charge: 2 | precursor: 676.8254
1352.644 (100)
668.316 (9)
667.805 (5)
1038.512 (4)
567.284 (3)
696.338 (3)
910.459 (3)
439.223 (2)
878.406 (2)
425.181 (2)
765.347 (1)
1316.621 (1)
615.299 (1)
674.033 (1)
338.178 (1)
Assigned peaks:
338.178	y2+ +YR
439.223	y3+ +T
567.284	y4+ +Q
696.338	y5+ +E
910.459	y6+ +K(hib)
1038.512	y7+ +Q
425.181	b4-H2O+
667.805	precursor-H2O++
668.316	precursor-NH3++
Best candidate: ADQQK(hib)EQTYR (90%)
Modifications: hydroxyisobutyrylation on K5
Theoretical neutral mass: 1351.6368 Da
Cleavages seen: 6 of 9
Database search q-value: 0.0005
Species: Mus musculus
Measured neutral mass: 1351.636 Da
Stretches of unproven order: A1-Q3, Y9-R10

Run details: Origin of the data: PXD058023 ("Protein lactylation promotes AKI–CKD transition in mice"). Sampled organism(s): Mus musculus. Conditions of this sample: material: kidney. The peptides result from digestion with trypsin. Mass spectrometer: timsTOF Pro. Fragment m/z values are singly charged equivalents where a charge could be assigned, and as recorded otherwise.